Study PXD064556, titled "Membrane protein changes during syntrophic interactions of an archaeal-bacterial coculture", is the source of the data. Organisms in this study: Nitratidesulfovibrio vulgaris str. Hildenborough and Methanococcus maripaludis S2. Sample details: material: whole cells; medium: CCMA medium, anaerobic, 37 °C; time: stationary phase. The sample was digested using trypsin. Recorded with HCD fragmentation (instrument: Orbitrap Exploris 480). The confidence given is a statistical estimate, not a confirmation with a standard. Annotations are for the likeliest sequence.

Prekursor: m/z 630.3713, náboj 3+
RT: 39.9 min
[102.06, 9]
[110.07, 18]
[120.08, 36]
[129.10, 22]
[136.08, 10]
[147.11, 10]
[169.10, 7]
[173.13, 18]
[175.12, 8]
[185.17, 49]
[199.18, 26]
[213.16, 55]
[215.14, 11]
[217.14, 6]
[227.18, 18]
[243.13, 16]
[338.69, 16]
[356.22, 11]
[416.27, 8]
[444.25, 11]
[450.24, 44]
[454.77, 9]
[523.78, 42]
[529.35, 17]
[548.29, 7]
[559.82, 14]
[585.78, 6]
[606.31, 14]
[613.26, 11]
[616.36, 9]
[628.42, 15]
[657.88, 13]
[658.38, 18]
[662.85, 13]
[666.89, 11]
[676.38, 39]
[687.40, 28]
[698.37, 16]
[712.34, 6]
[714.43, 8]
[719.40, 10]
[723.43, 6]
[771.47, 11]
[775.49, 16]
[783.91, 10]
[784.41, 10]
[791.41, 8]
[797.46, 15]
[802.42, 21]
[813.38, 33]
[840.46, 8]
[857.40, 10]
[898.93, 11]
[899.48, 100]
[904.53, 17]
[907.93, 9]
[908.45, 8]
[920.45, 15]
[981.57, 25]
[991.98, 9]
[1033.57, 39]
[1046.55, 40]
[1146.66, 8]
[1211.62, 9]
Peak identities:
147.11,y1
444.25,y4
658.38,y6
771.47,y7
454.77,y8^2
797.46,b7
981.57,b9
559.82,b10^2
616.36,b11^2
666.89,b12^2
723.43,b13^2
129.10,y1-H2O
657.88,b12-H2O^2
714.43,b13-H2O^2
102.06,imm E
110.07,imm H
Proposed peptide: RAVIEEVLAHLTLPAEK
Certainty: 90%
Modified residues: none | Chemical formula: C85H145N23O25 | Theoretical neutral mass: 1888.0782 Da | Share of listed intensity explained: 18% | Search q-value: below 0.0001 | Organism: Nitratidesulfovibrio vulgaris